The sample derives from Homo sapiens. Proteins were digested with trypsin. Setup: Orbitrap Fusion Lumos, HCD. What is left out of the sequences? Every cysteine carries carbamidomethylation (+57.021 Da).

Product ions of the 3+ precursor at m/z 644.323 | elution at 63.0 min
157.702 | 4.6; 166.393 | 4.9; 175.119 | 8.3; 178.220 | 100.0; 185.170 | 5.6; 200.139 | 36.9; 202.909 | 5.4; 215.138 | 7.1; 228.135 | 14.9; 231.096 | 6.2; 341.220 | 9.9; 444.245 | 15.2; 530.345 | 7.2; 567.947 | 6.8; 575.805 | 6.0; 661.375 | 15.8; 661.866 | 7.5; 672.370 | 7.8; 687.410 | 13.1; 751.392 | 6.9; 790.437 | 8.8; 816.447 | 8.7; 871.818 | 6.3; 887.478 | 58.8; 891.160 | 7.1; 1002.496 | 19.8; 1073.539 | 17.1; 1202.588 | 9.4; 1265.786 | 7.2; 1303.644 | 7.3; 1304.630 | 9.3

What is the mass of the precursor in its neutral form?
1929.947 Da, calculated as (m/z − 1.00728) × 3.

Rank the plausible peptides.
1. NLLTGETEADPEMIK[+114.0429]R, almost certain

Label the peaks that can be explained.
| m/z | ion |
|---|---|
| 175.119 | y1 |
| 530.345 | y3 |
| 661.375 | y4 |
| 790.437 | y5 |
| 887.478 | y6 |
| 444.245 | y6^2 |
| 1002.496 | y7 |
| 1073.539 | y8 |
| 1202.588 | y9 |
| 1303.644 | y10 |
| 228.135 | b2 |
| 341.220 | b3 |
| 200.139 | a2 |
| 215.138 | internal LT |

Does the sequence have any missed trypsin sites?
No, none.

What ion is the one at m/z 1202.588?
That's y9 at m/z 1202.588, in other words the last 9 residues (EADPEMIKR), charge 1+.

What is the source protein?
Putative lipid scramblase CLPTM1 (CLPTM1, O96005), residues 210 to 225.